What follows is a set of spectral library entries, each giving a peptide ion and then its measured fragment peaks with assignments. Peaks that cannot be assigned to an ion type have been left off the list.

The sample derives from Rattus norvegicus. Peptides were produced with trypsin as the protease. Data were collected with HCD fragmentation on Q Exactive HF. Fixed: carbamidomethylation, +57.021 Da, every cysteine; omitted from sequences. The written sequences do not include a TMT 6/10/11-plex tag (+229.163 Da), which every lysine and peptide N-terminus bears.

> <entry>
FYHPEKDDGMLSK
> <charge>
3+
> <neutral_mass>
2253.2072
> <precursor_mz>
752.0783
(230.171;999) intact tag / (376.277;878) y1 / (377.240;243) b1 / (463.309;170) y2 / (540.301;375) b2 / (576.393;167) y3
(649.368;183) a3 / (676.384;183) y8++ / (677.364;533) b3 / (688.377;403) b7++ / (745.889;727) b8++ / (764.456;706) y5
(789.436;1000) y10++ / (857.968;294) y11++ / (879.489;216) y6
END
Confidence: good, 95%

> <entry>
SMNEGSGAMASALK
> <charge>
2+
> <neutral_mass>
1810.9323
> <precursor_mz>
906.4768
(230.170;1000) intact tag / (317.203;263) b1 / (376.276;687) y1 / (448.243;164) b2 / (489.359;254) y2 / (560.397;135) y3
(562.287;142) b3 / (647.437;236) y4 / (691.334;300) b4 / (718.475;170) y5 / (897.469;300) parent-H2O++ / (897.966;515) parent-NH3++
(963.443;211) b8 / (977.569;164) y8 / (1094.472;153) b9 / (1121.627;237) y10 / (1165.514;118) b10 / (1323.588;118) b12
(1436.672;130) b13
END
Confidence: firm, 99%

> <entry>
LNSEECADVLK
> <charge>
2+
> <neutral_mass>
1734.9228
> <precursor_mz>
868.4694
(230.171;1000) intact tag / (315.261;191) a1 / (343.255;434) b1 / (376.276;886) y1 / (457.298;223) b2 / (489.362;369) y2
(588.430;648) y3 / (673.378;209) b4 / (703.457;137) y4 / (802.414;195) b5 / (859.464;424) parent-H2O++ / (859.961;585) parent-NH3++
(934.532;221) y6 / (1063.575;180) y7 / (1148.511;596) b8 / (1247.585;248) b9 / (1360.662;250) b10 / (1393.684;256) y10
END
Confidence: firm, 99%

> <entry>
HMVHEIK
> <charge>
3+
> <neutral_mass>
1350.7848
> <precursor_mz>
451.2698
(104.053;60) Imm-M / (110.072;1000) Imm-H / (230.170;186) intact tag / (249.099;30) internal-HE-H2O / (249.639;32) b2++ / (267.109;59) internal-HE
(367.229;175) b1 / (367.700;112) b4++ / (376.276;424) y1 / (378.234;120) y4++ / (432.225;126) b5++ / (470.279;35) a2
(489.361;427) y2 / (498.270;353) b2 / (569.346;69) a3 / (597.339;440) b3 / (618.404;346) y3 / (755.467;61) y4
END
Confidence: firm, 99%